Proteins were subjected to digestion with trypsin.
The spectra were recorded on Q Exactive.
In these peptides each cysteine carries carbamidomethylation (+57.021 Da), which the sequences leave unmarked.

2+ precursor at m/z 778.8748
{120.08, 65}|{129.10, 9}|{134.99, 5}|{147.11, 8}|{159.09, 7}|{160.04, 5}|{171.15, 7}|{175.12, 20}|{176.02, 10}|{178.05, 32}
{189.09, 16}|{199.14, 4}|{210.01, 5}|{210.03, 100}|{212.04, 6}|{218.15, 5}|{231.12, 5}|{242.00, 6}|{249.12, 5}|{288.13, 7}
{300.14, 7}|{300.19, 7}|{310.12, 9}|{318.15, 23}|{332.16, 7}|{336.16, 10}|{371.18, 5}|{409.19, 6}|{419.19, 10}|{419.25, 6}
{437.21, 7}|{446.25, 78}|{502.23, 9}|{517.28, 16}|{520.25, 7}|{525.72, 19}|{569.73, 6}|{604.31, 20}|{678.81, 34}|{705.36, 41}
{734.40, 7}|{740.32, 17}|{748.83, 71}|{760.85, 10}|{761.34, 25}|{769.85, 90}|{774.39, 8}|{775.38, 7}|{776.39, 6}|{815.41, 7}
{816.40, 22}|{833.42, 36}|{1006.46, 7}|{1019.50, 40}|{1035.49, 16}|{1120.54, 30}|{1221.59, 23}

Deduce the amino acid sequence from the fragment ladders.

Since the precursor at m/z 778.8748 has charge 2+, its neutral mass is 1555.735 Da.

y ladder as read from the C-terminus, with water plus a proton (19.018) as the base:
y1 147.11: +128.09 = K
y2 218.15: +71.04 = A
y4 446.25: +228.10 = a gap consistent with D + L/I, or E + V, or M + P, or N + N
y5 517.28: +71.03 = A
y6 604.31: +87.03 = S
y7 705.36: +101.05 = T
y8 833.42: +128.06 = Q
y9 1019.50: +186.08 = W
y10 1120.54: +101.04 = T
y11 1221.59: +101.05 = T
From the last y ion up to MH+: 335.15 = an unresolved gap

b ladder as read from the N-terminus, with a proton (1.007) as the base:
b2 189.09: +188.08 = a gap consistent with S + T
b3 336.16: +147.07 = F
b4 437.21: +101.05 = T

Partial sequence: (188.08 Da)FTTWQTSA(228.10 Da)AK.

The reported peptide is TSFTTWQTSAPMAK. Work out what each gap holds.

The gap of 188.08 is TS, calculated 188.080.
The gap of 228.10 is PM, calculated 228.093.
Whole peptide: calculated 1555.734 Da, measured 1555.735.

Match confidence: secure
What each peak is:
- 446.25: y4
- 120.08: imm(F)
- 705.36: y7
- 1019.50: y9
- 833.42: y8
- 1120.54: y10
- 318.15: b3-H2O
- 1221.59: y11
- 816.40: y8-NH3
- 604.31: y6
- 189.09: b2
- 517.28: y5
- 419.19: b4-H2O
- 336.16: b3
- 129.10: y1-H2O
- 147.11: y1
- 815.41: y8-H2O
- 437.21: b4
- 332.16: y3-NH3
- 288.13: TW internal
- 159.09: imm(W)
- 520.25: b5-H2O
- 300.14: APM internal
- 249.12: FT internal
- 371.18: APMA internal
- 218.15: y2
- 231.12: FT-H2O internal